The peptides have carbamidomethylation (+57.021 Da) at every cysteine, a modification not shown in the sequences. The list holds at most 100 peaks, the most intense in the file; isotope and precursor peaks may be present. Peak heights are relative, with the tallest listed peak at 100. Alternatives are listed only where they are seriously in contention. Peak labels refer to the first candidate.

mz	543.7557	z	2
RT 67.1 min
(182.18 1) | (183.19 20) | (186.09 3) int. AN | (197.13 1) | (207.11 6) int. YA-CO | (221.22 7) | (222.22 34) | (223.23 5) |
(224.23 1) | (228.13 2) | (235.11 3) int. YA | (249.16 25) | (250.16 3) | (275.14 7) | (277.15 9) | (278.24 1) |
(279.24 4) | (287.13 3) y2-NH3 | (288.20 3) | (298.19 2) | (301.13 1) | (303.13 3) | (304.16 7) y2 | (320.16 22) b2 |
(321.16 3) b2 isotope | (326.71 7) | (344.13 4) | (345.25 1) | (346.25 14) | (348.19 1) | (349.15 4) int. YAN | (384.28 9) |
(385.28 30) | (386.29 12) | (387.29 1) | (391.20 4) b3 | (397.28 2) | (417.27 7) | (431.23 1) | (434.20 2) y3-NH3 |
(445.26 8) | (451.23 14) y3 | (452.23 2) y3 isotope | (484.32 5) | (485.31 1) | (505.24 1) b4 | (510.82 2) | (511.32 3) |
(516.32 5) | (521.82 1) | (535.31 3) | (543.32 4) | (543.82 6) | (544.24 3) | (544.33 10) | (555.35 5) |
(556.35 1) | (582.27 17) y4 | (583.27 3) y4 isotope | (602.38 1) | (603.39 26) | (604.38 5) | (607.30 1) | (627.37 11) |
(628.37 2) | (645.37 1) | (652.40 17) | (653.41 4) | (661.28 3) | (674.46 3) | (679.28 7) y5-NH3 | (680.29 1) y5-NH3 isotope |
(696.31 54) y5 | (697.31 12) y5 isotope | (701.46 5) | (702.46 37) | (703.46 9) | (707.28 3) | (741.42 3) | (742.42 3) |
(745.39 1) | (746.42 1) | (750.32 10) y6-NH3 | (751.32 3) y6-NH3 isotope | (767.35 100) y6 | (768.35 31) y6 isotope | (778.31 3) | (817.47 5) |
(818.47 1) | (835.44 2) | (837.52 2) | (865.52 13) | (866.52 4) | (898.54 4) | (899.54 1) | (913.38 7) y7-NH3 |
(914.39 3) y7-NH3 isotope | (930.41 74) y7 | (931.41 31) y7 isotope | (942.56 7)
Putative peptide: [Carbamyl]-LYANMFER (prob. 99%)
Calculated monoisotopic mass: 1085.4964 Da | Error: +0.4 ppm | Explained intensity: 48% | Backbone bonds with an ion: 6 of 7 | Stretches of unproven order: E7-R8

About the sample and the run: The sample originates from Homo sapiens. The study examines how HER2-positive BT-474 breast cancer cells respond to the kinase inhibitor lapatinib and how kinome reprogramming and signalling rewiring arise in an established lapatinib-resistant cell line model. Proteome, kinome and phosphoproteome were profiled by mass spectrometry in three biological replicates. The sample: strain: BT-474; material: cultured breast cancer cells; extract: full proteome, hydrophilic strong anion exchange fractionation; fraction: 14. The proteins had been digested by trypsin. Which fragmentation method? HCD.